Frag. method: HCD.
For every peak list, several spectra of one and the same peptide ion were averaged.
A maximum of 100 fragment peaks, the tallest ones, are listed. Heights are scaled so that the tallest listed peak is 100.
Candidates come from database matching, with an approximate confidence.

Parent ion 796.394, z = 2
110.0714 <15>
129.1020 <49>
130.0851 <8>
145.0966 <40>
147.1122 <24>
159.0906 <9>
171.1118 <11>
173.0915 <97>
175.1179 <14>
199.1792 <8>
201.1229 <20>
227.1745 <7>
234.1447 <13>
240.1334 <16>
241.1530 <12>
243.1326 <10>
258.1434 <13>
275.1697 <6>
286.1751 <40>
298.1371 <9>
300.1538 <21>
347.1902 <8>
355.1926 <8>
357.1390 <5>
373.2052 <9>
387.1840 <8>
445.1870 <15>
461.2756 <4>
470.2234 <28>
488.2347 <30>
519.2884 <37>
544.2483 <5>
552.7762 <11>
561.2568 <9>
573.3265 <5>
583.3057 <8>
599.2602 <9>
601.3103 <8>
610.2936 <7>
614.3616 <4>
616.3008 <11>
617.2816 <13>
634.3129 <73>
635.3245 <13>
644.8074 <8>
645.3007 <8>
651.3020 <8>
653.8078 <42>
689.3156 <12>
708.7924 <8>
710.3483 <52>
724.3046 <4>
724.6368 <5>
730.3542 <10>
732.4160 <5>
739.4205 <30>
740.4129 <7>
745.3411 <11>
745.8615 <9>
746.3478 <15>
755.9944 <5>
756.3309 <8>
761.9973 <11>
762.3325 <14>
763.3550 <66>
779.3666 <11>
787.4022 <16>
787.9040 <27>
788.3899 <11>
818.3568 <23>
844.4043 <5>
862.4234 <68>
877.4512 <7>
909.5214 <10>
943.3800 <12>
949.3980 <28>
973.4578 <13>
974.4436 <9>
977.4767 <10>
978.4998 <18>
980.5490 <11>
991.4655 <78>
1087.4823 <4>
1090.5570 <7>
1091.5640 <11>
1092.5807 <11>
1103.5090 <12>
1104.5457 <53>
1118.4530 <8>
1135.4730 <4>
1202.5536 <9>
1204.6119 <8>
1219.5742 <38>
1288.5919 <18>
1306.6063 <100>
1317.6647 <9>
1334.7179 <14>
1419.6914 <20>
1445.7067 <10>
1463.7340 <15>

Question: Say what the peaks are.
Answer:
m/z 147.1122: y1 +K
m/z 234.1447: y2 +S
m/z 519.2884: y4 +RE
m/z 634.3129: y5 +N(+0.98)
m/z 763.3550: y6 +E
m/z 862.4234: y7 +V
m/z 991.4655: y8 +E
m/z 1104.5457: y9 +L
m/z 552.7762: y9++
m/z 1219.5742: y10 +D
m/z 610.2936: y10++
m/z 1306.6063: y11 +S
m/z 653.8078: y11++
m/z 1419.6914: y12 +I
m/z 710.3483: y12++
m/z 745.8615: y13++ +A
m/z 173.0915: b2 +TA
m/z 286.1751: b3 +I
m/z 373.2052: b4 +S
m/z 488.2347: b5 +D
m/z 730.3542: b7 +LE
m/z 129.1020: y1-H2O
m/z 130.0851: y1-NH3
m/z 616.3008: y5-H2O
m/z 617.2816: y5-NH3
m/z 745.3411: y6-H2O
m/z 844.4043: y7-H2O
m/z 973.4578: y8-H2O
m/z 974.4436: y8-NH3
m/z 1202.5536: y10-NH3
m/z 1288.5919: y11-H2O
m/z 644.8074: y11-H2O++
m/z 355.1926: b4-H2O
m/z 470.2234: b5-H2O
m/z 583.3057: b6-H2O
m/z 145.0966: a2
m/z 201.1229: int. IS
m/z 243.1326: int. LE
m/z 387.1840: int. AISD
m/z 445.1870: int. SDLE
m/z 635.3245: y5 isotope
m/z 645.3007: y11-H2O++ isotope

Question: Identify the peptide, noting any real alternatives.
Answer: TAISDLEVEN(+0.98)RESK
How sure: 0.99
Close rivals: none

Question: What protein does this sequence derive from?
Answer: Valine--tRNA ligase (valS, P07118), residues 181 to 194.

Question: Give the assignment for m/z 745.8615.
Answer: The ion observed at m/z 745.8615 is y13++. It represents the last 13 residues (AISDLEVENRESK), charge 2+.